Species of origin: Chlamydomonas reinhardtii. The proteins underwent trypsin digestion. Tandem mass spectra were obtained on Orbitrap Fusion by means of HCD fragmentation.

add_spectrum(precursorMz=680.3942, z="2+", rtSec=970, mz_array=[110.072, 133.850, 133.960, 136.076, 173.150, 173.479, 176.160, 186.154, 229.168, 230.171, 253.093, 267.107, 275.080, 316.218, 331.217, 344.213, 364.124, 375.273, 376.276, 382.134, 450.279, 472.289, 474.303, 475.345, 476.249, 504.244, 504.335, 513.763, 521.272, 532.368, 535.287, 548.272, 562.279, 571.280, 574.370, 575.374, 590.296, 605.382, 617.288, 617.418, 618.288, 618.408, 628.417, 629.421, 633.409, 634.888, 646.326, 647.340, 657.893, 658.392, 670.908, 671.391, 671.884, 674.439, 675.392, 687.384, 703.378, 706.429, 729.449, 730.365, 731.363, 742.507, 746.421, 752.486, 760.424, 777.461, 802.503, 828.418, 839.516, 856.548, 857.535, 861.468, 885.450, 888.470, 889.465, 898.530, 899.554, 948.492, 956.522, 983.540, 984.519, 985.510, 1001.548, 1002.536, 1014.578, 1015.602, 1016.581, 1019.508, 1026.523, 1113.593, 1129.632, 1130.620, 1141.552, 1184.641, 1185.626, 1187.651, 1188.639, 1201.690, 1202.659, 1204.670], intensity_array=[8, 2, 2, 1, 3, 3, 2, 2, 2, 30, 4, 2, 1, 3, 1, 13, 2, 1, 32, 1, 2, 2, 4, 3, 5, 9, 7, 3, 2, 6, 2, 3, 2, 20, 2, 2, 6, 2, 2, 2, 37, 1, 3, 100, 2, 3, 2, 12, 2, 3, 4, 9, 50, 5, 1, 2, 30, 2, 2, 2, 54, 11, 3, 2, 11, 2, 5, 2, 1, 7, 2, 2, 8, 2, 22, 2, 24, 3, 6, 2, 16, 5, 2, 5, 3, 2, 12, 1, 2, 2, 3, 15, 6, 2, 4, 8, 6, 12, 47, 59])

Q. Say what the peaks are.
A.
- y1 +K(tmt), 376.276
- y2 +V, 475.345
- y3 +G, 532.368
- y4 +P, 629.421
- y5 +L, 742.507
- y6 +N, 856.548
- y7 +C(cam), 1016.581
- b1 +(tmt)-N, 344.213
- b2 +C(cam), 504.244
- b3 +N, 618.288
- b4 +L, 731.363
- b5 +P, 828.418
- b6 +G, 885.450
- b7 +V, 984.519
- y6-17, 839.516
- a1, 316.218
- a2, 476.249
- a3, 590.296
- a4, 703.378
- a7, 956.522
- precursor-18(2+), 671.391
- precursor-17(2+), 671.884
- int C(cam)N, 275.080
- tag ion, 230.171

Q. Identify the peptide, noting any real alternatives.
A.
1) (tmt)-NC(cam)NLPGVK(tmt) (confidence 99%)

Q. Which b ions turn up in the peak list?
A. b1, b2, b3, b4, b5, b6 and b7.